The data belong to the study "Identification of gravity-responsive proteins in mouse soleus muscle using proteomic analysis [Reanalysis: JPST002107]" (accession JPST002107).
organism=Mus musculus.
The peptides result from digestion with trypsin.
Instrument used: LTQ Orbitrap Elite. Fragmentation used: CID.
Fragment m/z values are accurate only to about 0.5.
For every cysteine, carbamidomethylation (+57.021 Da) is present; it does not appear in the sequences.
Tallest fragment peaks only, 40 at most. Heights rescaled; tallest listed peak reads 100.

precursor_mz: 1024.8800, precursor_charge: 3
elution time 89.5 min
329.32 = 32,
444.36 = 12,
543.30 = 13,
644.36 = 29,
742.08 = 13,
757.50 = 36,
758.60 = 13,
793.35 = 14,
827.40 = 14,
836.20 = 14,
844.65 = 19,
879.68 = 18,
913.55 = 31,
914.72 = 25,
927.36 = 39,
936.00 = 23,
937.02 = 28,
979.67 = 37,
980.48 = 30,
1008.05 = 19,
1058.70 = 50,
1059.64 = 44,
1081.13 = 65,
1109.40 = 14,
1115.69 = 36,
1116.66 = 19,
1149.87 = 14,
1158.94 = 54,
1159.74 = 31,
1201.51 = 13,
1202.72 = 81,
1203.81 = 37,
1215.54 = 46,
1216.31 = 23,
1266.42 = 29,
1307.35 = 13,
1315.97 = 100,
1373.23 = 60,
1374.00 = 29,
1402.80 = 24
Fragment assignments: 329.32 -> y3 +GPR; 444.36 -> y4 +N[+0.9840]; 543.30 -> y5 +V; 644.36 -> y6 +T; 757.50 -> y7 +L; 913.55 -> y9 +GV; 1115.69 -> y11 +SD; 1202.72 -> y12 +S; 1402.80 -> y14 +SL; 1008.05 -> y20++; 844.65 -> b7; 1058.70 -> b9 +VD; 742.08 -> b13++; 836.20 -> b15++ +TS; 879.68 -> b16++ +S; 936.00 -> b17++ +L; 979.67 -> b18++ +S; 1109.40 -> b21++ +SDG; 1158.94 -> b22++ +V; 1215.54 -> b23++ +L; 927.36 -> b17-H2O++; 1149.87 -> b22-H2O++; 758.60 -> y7 isotope; 1116.66 -> y11 isotope; 1203.81 -> y12 isotope
Proposed peptide: KYRIPADVDPLTITSSLSSDGVLTVN[+0.9840]GPR (90%)
Mods: deamidation on N26
Formula: C134H222N36O46
Share of listed intensity explained: 58%
Backbone bonds with an ion: 14 of 28
Species: Mus musculus
Neutral mass: 3071.618 Da
Order taken from the database: K1-D7, V8-D9, P10-I13, T14-S15, S19-D20, G27-R29